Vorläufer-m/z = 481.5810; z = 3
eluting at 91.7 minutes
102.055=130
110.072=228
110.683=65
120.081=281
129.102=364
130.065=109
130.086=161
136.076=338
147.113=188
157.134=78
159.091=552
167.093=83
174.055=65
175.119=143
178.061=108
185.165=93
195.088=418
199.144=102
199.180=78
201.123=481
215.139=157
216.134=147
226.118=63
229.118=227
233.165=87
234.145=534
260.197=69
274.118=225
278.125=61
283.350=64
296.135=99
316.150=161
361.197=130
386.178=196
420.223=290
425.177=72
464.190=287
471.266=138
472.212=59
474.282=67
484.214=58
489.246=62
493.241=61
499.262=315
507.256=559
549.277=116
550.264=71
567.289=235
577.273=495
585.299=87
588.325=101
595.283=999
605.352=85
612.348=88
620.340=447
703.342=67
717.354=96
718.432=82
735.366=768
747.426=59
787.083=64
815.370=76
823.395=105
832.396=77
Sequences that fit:
1. GHTADLLDLSWSK (confidence 99%)
Elemental formula: C64H99N17O21
Theoretical neutral mass: 1441.7201 Da
Explained intensity: 67%
Backbone bonds with an ion: 9 of 12
Protein: WD repeat-containing protein 44 (wdr44, A0A8C4DL46)
Position in protein: 598-610
Species: Dicentrarchus labrax
Neutral mass: 1441.721 Da
Order not fixed by the main ion series: G1-H2, A4-L6
Fragment assignments: 147.113 [y1+]; 234.145 [y2+]; 420.223 [y3+]; 507.256 [y4+]; 620.340 [y5+]; 735.366 [y6+]; 195.088 [b2+]; 296.135 [b3+]; 595.283 [b6+]; 823.395 [b8+]; 129.102 [y1-H2O+]; 130.086 [y1-NH3+]; 216.134 [y2-H2O+]; 489.246 [y4-H2O+]; 717.354 [y6-H2O+]; 278.125 [b3-H2O+]; 464.190 [b5-H2O+]; 577.273 [b6-H2O+]; 167.093 [a2+]; 567.289 [a6+]; 201.123 [int LS]; 229.118 [int DL]; 274.118 [int SW]; 316.150 [int DLS]; 425.177 [int HTAD]; 110.072 [immonium H]; 159.091 [immonium W]

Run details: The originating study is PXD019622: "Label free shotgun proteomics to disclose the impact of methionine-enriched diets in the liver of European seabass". Organism: Dicentrarchus labrax. The sample: material: liver; time: 85 days of feeding. Protease: trypsin. Spectra were acquired on Q Exactive.